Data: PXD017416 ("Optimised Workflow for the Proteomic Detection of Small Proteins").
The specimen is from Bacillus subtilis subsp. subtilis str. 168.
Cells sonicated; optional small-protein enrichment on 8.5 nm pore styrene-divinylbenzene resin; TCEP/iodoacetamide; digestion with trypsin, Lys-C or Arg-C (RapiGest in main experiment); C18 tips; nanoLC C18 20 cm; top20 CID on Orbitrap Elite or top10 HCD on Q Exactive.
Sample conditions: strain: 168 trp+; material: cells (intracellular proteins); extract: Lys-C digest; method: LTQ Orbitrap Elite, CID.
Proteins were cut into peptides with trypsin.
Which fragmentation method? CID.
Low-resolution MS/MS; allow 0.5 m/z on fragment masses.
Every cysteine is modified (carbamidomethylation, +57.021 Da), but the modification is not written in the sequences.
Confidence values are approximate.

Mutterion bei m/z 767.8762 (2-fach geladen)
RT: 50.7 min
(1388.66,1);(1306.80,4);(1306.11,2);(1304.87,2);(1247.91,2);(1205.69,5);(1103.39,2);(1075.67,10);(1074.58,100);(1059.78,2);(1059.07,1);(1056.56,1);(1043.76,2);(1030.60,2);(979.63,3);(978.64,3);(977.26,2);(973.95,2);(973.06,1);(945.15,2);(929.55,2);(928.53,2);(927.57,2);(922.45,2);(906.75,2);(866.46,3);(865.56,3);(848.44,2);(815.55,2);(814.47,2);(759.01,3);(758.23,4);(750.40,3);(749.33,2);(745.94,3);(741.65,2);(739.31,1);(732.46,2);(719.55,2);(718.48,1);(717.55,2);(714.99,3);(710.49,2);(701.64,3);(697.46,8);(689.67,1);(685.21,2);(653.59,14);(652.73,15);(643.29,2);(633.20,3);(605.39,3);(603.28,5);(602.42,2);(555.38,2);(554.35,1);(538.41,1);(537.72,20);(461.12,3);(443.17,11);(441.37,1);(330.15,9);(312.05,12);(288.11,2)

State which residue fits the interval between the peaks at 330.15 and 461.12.
The distance between the peaks is 130.97, which fits the residue mass of methionine (M), 131.04.

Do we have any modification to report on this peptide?
Modifications to report: none.

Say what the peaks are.
ion	m/z
y6	602.42
y8	848.44
y10	1074.58
y10(2+)	537.72
y11	1205.69
y11(2+)	603.28
y12	1306.80
b3	330.15
b4	461.12
b10	1103.39
b3-H2O	312.05
b4-H2O	443.17
y10 13C	1075.67

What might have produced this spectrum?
{"DITMPEMDGITALK": "99%"}

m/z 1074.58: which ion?
The signal at m/z 1074.58 corresponds to y10, namely the last 10 residues (PEMDGITALK), charge 1+.